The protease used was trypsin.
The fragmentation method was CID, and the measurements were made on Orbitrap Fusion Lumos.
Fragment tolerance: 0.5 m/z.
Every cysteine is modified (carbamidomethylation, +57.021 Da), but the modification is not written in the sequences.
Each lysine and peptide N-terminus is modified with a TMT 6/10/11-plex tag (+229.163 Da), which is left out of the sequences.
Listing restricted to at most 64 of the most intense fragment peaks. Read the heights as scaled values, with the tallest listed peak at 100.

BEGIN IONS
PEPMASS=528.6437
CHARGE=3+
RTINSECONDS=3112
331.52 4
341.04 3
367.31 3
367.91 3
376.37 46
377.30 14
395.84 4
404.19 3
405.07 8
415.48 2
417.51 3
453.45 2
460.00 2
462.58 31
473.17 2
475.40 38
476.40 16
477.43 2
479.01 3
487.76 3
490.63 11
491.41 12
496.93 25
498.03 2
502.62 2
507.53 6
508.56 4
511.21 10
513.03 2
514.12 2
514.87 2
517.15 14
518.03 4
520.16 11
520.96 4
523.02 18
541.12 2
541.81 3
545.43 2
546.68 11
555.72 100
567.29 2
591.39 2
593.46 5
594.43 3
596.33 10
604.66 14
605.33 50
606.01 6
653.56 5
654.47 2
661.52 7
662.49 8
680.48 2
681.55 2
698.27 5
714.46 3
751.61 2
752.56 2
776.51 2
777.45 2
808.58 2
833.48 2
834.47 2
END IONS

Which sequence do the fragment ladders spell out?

Precursor record: m/z 528.6437 | charge 3+ | neutral mass 1582.909 Da.

The y series goes from the C-terminus, and its starting value is water plus a proton (19.018):
y1 376.37: +357.35 = K(+229.16)
y2 475.40: +99.03 = V
y? 661.52: +186.12 = a gap (could be W, or A + D, or E + G, or S + V, in either order)
y? 776.51: +114.99 = D
y? 833.48: +56.97 = G
Gap between the last y ion and the whole peptide (MH+): 750.44 = a gap of unknown composition

b series read N-terminus first; origin at a proton (1.007):
b1 367.31: +366.30 = H with the terminal +229.16
b3 593.46: +226.15 = a gap (could be E + P, or L/I + L/I, in either order)
b4 680.48: +87.02 = S
b5 751.61: +71.13 = A
b6 808.58: +56.97 = G

The steps fix H[226.15 Da]SAGD[186.12 Da]VK, where a mass stands for residues that they leave open.

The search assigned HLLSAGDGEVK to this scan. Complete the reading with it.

- LL: calculated 226.168, observed 226.15
- GE: calculated 186.064, observed 186.12
Peptide mass: 1582.908 Da (calculated).

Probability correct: 0.99
Marked peaks: [(555.72, "b9(2+)"), (376.37, "y1"), (475.40, "y2"), (462.58, "b7(2+)"), (523.02, "precursor-H2O(3+)"), (476.40, "y2 iso1"), (377.30, "y1 iso1"), (604.66, "y3 or b10(2+)"), (662.49, "b4-H2O"), (661.52, "y4"), (593.46, "b3"), (367.31, "b1"), (417.51, "y6(2+)"), (833.48, "y6"), (751.61, "b5"), (680.48, "b4"), (776.51, "y5"), (808.58, "b6")]